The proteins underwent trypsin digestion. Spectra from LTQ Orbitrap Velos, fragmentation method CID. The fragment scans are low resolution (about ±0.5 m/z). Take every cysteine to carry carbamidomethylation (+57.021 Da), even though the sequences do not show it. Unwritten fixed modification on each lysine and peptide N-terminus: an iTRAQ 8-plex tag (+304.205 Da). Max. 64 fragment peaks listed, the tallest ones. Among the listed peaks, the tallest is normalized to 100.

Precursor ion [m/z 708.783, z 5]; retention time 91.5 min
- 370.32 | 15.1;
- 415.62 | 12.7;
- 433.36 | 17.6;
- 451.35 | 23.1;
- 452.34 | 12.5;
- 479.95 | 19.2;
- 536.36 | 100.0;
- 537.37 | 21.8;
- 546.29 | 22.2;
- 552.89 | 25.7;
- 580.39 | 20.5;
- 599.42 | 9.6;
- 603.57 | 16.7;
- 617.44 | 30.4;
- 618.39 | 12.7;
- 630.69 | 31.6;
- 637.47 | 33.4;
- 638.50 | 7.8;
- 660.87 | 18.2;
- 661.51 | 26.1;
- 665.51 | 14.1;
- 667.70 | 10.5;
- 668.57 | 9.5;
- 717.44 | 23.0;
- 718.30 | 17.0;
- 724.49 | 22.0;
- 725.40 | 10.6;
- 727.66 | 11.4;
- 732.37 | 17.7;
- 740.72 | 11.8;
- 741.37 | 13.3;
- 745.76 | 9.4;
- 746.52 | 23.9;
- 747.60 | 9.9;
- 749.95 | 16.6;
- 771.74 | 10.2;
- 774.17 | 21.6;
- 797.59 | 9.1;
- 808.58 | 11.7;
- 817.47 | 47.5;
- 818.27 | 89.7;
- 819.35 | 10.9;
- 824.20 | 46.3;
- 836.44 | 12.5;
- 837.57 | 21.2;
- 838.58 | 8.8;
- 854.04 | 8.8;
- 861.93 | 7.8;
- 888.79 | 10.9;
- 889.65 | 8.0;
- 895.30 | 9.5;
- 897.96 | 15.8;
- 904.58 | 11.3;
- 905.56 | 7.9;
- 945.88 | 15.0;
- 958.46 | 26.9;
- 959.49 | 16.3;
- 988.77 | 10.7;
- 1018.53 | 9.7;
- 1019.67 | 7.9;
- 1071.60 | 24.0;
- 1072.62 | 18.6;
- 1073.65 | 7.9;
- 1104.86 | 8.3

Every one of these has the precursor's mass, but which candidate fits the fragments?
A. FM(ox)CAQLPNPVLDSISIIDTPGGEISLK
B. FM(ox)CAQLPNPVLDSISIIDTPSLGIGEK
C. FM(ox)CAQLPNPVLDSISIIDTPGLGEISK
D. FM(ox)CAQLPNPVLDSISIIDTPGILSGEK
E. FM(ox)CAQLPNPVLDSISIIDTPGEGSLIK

Candidate D: FM(ox)CAQLPNPVLDSISIIDTPGILSGEK. Matched b and y ions stand at 12 for A, 14 for B, 13 for C, 16 for D and 12 for E.

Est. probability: 0.99
Marked peaks: {"y1 +K": 451.35, "y2 +E": 580.39, "y3 +G": 637.47, "y4 +S": 724.49, "y5 +L": 837.57, "y8 +PGI": 1104.86, "y8^2": 552.89, "y9^2 +T": 603.57, "y11^2 +ID": 717.44, "y12^2 +I": 774.17, "y13^2 +S": 817.47, "b2 +FM(ox)": 599.42, "b5 +CAQ": 958.46, "b6 +L": 1071.60, "b6^2": 536.36, "y1-H2O": 433.36, "b3-H2O": 741.37, "y3 M+1": 638.50, "y4 M+1": 725.40, "y5 M+1": 838.58, "b5 M+1": 959.49, "b6 M+1": 1072.62}